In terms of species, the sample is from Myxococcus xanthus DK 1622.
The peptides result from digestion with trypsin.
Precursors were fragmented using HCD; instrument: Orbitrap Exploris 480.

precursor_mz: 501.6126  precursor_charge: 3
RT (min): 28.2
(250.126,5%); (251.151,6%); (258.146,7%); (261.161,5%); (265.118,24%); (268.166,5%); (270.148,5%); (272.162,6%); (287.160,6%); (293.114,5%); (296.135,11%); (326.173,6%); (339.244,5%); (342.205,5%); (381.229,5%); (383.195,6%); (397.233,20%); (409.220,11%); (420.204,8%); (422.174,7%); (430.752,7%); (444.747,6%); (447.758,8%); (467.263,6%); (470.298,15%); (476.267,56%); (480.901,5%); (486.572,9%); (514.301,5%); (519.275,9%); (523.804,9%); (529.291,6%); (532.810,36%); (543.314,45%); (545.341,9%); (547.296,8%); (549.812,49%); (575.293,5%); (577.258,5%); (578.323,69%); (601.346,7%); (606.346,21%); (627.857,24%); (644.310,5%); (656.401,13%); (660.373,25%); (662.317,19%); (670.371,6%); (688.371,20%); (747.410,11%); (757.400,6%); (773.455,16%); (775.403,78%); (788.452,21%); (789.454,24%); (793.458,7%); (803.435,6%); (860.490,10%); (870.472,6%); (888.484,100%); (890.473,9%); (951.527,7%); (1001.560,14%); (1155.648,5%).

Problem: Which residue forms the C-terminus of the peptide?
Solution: Residue: arginine (R).

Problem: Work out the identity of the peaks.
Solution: {"internal GPI": 268.166, "internal PID": 326.173, "internal IDL": 342.205, "internal GPID": 383.195, "y7++": 444.747, "y4+": 545.341, "y9++": 549.812, "y10++": 578.323, "y11++": 627.857, "y5+": 660.373, "y6+": 773.455, "y7-H2O+": 870.472, "y7+": 888.484, "y8+": 1001.560, "y10+": 1155.648}

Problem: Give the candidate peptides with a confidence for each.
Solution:
  TFVGPIDLDEIKR (very strong)

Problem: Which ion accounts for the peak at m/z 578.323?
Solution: Peak m/z 578.323 -> y10++: the last 10 residues (GPIDLDEIKR), charge 2+.